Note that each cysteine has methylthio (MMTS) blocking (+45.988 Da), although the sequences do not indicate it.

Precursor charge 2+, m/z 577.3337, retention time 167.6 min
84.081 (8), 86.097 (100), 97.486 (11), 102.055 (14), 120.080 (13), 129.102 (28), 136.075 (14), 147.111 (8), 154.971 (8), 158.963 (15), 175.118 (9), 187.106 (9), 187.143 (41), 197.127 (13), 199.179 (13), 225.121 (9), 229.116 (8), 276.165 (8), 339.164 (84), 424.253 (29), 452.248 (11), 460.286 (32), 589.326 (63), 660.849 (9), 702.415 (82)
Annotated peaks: {"immonium L/I": 86.097, "b3": 339.164, "y6": 702.415, "y5": 589.326, "y4": 460.286, "a4": 424.253, "immonium E": 102.055, "a2": 197.127, "b4": 452.248, "y1": 175.118, "b2": 225.121, "y2": 276.165}
Ranked matches:
* (pyro)-QLNILEALTR - 0.99
Modifications: cyclisation to pyroglutamate on the N-terminus | Molecular formula: C51H88N14O16 | Monoisotopic mass: 1152.6503 Da | Precursor error: +2.2 ppm | Cleavages seen: 7 of 9 | Neutral mass: 1152.653 Da | Order not fixed by the main ion series: Q1-L2, A7-L8

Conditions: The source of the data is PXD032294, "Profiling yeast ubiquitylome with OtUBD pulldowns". Species of origin: Saccharomyces cerevisiae. Recorded for this sample: material: whole cell lysate, affinity pulldown eluate; medium: YPD; time: mid-exponential phase. The digestion used trypsin. The experiment used Q Exactive as its mass spectrometer.